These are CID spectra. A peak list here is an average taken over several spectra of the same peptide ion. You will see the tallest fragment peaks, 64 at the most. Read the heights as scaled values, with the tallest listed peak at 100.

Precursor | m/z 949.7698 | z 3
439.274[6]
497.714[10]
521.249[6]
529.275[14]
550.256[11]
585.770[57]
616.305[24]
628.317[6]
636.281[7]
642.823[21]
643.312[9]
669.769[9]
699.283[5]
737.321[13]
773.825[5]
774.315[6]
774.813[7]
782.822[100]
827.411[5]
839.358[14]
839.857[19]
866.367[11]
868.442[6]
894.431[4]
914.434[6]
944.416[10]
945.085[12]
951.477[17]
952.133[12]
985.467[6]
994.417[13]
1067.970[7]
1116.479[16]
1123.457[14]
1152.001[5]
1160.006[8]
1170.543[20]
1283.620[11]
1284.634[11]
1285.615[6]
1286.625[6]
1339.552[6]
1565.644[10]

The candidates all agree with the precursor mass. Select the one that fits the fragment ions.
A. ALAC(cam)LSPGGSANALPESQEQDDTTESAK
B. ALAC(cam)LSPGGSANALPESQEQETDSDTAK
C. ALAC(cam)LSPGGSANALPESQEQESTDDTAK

B, namely ALAC(cam)LSPGGSANALPESQEQETDSDTAK.

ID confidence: 99%
Peak identities:
497.714	y9^2
521.249	y5
529.275	b5
616.305	b6
636.281	y6
669.769	y12^2
699.283	internal PESQEQ
737.321	y7
773.825	y14-H2O^2
774.315	y14-NH3^2
774.813	y14-NH3^2 iso1
782.822	y14^2
827.411	b9
839.358	y15^2
839.857	y15^2 iso1
866.367	y8
914.434	b10
985.467	b11
994.417	y9
1067.970	y21^2
1116.479	y22^2
1123.457	y10
1160.006	y23^2
1170.543	b13
1283.620	b14
1284.634	b14 iso1